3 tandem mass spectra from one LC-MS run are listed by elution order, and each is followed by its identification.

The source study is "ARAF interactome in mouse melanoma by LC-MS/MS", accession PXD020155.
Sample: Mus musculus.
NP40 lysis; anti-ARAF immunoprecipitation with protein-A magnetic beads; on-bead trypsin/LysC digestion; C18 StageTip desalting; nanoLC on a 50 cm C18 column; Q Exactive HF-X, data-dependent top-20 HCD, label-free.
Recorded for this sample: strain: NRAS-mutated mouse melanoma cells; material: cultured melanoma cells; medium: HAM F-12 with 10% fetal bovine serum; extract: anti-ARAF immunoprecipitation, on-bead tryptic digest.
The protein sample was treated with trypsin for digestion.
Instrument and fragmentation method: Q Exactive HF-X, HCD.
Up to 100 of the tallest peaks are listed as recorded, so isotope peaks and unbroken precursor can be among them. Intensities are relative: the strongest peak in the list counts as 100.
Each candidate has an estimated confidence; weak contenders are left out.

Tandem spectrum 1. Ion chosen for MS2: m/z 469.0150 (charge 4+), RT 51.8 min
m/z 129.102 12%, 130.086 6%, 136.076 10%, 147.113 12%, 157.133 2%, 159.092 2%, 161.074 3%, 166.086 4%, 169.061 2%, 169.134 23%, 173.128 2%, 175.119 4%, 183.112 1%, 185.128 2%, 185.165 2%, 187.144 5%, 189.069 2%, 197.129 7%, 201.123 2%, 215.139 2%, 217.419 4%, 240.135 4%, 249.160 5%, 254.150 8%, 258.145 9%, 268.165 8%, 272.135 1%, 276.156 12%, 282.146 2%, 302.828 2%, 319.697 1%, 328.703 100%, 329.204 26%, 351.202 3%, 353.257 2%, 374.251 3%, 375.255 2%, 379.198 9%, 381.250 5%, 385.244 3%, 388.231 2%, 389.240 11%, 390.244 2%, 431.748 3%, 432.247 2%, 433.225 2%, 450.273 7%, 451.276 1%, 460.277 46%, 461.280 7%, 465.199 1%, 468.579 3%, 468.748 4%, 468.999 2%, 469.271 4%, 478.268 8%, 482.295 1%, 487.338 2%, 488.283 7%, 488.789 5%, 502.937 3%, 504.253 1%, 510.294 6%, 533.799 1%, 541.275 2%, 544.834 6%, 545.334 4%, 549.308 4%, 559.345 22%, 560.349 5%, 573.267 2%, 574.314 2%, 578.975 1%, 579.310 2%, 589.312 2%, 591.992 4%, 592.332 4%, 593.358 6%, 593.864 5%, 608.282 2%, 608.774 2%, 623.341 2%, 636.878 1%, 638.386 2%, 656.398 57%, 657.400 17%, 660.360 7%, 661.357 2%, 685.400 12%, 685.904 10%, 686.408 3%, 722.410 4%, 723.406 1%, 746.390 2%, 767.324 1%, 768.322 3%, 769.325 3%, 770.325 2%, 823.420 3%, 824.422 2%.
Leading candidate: VM[+15.9949]EKPSPLLVGREFVR
Confidence: highly likely, 90%
Modified residues: oxidation on M2 | Chemical formula: C84H141N23O23S | Cleavages seen: 8 of 15
Fragment annotation: 175.119 -> y1 | 183.112 -> b2-64 | 431.748 -> y7^2+ | 432.247 -> y7^2+ isotope | 488.283 -> y8^2+ | 488.789 -> y8^2+ isotope | 504.253 -> b4 | 544.834 -> y9^2+ | 545.334 -> y9^2+ isotope | 591.992 -> y15^3+ | 592.332 -> y15^3+ isotope | 593.358 -> y10^2+ | 593.864 -> y10^2+ isotope | 636.878 -> y11^2+ | 685.400 -> y12^2+ | 685.904 -> y12^2+ isotope | 686.408 -> y12^2+ 2nd isotope | 746.390 -> y6-17

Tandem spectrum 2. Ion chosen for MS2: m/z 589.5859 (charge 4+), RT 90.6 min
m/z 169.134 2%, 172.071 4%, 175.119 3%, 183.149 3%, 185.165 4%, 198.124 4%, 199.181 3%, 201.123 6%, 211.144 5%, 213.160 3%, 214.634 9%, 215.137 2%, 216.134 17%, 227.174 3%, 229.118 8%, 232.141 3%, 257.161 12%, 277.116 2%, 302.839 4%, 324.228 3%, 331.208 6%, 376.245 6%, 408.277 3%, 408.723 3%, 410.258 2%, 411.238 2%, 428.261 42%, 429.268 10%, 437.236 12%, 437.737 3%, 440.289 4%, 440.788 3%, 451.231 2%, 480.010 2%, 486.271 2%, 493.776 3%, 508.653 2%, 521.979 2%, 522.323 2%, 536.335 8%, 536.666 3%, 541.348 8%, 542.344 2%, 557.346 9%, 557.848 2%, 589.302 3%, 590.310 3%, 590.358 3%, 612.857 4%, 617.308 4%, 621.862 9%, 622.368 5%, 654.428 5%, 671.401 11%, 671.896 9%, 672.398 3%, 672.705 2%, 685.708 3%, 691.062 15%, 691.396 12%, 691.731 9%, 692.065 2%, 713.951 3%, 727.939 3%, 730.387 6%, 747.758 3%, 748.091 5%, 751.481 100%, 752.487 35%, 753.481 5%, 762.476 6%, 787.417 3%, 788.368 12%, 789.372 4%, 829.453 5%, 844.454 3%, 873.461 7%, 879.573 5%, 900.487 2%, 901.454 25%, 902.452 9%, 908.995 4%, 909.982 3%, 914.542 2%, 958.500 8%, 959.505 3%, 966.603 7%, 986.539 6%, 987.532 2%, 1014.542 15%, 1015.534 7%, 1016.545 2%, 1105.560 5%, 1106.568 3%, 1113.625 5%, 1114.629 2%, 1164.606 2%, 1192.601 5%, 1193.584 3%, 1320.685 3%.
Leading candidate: GGGISMRELIVEFSKPLLPVGR
Confidence: almost certain, 99%
Modified residues: none | Chemical formula: C106H179N29O29S | Cleavages seen: 17 of 21
Fragment annotation: 172.071 -> b3 | 175.119 -> y1 | 183.149 -> PL-28 internal | 185.165 -> IV-28 internal | 198.124 -> SK-18 internal | 199.181 -> LI-28 internal | 201.123 -> IS internal | 211.144 -> PL internal | 213.160 -> IV internal | 214.634 -> y4^2+ | 215.137 -> y4^2+ isotope | 216.134 -> SK internal | 227.174 -> LI internal | 229.118 -> VE internal | 232.141 -> y2 | 277.116 -> EF internal | 324.228 -> PLL internal | 331.208 -> y3 | 376.245 -> y7^2+ | 411.238 -> y4-17 | 428.261 -> y4 | 429.268 -> y4 isotope | 440.289 -> y8^2+ | 440.788 -> y8^2+ isotope | 451.231 -> b9^2+ | 541.348 -> y5 | 557.346 -> y10^2+ | 557.848 -> y10^2+ isotope | 612.857 -> y11-18^2+ | 621.862 -> y11^2+ | 622.368 -> y11^2+ isotope | 654.428 -> y6 | 671.401 -> y12^2+ | 691.062 -> y18^3+ | 691.396 -> y18^3+ isotope | 691.731 -> y18^3+ 2nd isotope | 692.065 -> y18^3+ 3rd isotope | 727.939 -> y13^2+ | 747.758 -> y20^3+ | 748.091 -> y20^3+ isotope | 751.481 -> y7 | 752.487 -> y7 isotope | 788.368 -> b8 | 789.372 -> b8 isotope | 873.461 -> a9 | 879.573 -> y8 | 901.454 -> b9 | 902.452 -> b9 isotope | 966.603 -> y9 | 986.539 -> a10 | 1014.542 -> b10

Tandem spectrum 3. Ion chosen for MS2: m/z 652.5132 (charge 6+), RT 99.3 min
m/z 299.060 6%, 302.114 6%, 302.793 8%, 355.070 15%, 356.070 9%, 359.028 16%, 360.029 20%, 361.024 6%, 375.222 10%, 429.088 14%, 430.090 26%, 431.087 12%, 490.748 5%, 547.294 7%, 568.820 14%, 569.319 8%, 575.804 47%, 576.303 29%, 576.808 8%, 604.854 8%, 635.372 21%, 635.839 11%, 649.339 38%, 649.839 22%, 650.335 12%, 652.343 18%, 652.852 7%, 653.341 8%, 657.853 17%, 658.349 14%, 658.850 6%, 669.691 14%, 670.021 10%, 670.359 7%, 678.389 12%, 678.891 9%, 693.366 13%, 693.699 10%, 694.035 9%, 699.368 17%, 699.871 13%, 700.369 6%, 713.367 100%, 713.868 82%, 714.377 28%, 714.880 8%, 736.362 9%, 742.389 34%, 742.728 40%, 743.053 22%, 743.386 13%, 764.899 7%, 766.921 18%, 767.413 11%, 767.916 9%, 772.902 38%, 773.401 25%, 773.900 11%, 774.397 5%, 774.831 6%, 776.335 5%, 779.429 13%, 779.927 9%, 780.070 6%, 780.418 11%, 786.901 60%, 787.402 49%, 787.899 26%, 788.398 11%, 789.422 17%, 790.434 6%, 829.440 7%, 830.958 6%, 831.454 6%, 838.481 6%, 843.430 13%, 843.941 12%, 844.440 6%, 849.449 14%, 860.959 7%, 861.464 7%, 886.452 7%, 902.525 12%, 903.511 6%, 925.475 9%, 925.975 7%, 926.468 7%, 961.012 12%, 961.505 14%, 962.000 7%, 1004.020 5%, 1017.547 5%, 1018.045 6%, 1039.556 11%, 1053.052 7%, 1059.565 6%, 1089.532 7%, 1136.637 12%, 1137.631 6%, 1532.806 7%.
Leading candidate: RYDREFLLGFQFIFASMQKPEGLPHITDVVLDK
Confidence: almost certain, 99%
Modified residues: none | Chemical formula: C182H277N45O49S | Cleavages seen: 15 of 32
Fragment annotation: 375.222 -> y3 | 490.748 -> b7^2+ | 547.294 -> b8^2+ | 568.820 -> y10^2+ | 569.319 -> y10^2+ isotope | 575.804 -> b9^2+ | 576.303 -> b9^2+ isotope | 576.808 -> b9^2+ 2nd isotope | 649.339 -> b10^2+ | 649.839 -> b10^2+ isotope | 650.335 -> b10^2+ 2nd isotope | 669.691 -> y18^3+ | 670.021 -> y18^3+ isotope | 670.359 -> y18^3+ 2nd isotope | 693.366 -> y19^3+ | 693.699 -> y19^3+ isotope | 694.035 -> y19^3+ 2nd isotope | 713.367 -> b11^2+ | 713.868 -> b11^2+ isotope | 742.389 -> y20^3+ | 742.728 -> y20^3+ isotope | 766.921 -> y14^2+ | 786.901 -> b12^2+ | 787.402 -> b12^2+ isotope | 787.899 -> b12^2+ 2nd isotope | 788.398 -> b12^2+ 3rd isotope | 789.422 -> y7 | 830.958 -> y15^2+ | 831.454 -> y15^2+ isotope | 843.430 -> b13^2+ | 902.525 -> y8 | 925.475 -> b23^3+ | 1004.020 -> y18^2+ | 1039.556 -> y19^2+ | 1136.637 -> y10 | 1137.631 -> y10 isotope | 1532.806 -> y14